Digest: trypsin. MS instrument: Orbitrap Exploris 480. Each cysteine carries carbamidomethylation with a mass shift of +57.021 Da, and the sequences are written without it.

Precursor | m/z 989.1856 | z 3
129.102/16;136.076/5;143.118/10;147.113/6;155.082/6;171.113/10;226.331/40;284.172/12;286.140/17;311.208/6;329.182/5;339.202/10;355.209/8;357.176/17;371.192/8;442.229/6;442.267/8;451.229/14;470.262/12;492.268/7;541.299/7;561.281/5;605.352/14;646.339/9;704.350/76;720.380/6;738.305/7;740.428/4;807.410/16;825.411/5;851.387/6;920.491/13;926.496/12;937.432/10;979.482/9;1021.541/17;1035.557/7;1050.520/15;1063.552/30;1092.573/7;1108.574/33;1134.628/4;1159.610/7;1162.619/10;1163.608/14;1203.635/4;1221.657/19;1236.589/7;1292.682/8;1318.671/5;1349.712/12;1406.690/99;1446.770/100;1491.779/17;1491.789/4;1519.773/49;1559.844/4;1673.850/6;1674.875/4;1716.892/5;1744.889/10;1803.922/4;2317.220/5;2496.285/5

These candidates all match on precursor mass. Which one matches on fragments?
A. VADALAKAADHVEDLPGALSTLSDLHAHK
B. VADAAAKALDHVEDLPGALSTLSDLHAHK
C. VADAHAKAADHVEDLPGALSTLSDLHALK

Final answer: A, VADALAKAADHVEDLPGALSTLSDLHAHK.

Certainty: firm, 99%
Identified fragments: [(129.10, "y1-18"), (143.12, "a2"), (147.11, "y1"), (155.08, "internal-PG"), (171.11, "b2"), (284.17, "y2"), (286.14, "b3"), (329.18, "a4"), (339.20, "internal-LPGA"), (355.21, "y3"), (357.18, "b4"), (371.19, "internal-ADAL"), (442.27, "a5"), (470.26, "b5"), (492.27, "y4"), (541.30, "b6"), (605.35, "y5"), (646.34, "b13^2+"), (720.38, "y6"), (740.43, "b8"), (807.41, "y7"), (920.49, "y8"), (926.50, "b10"), (1021.54, "y9"), (1035.56, "a11"), (1063.55, "b11"), (1108.57, "y10"), (1134.63, "a12"), (1162.62, "b12"), (1221.66, "y11"), (1349.71, "y13"), (1406.69, "b14"), (1446.77, "y14"), (1491.78, "a15"), (1519.77, "b15"), (1559.84, "y15"), (1673.85, "b17"), (1674.88, "y16"), (1716.89, "a18"), (1744.89, "b18"), (1803.92, "y17"), (2496.29, "y24")]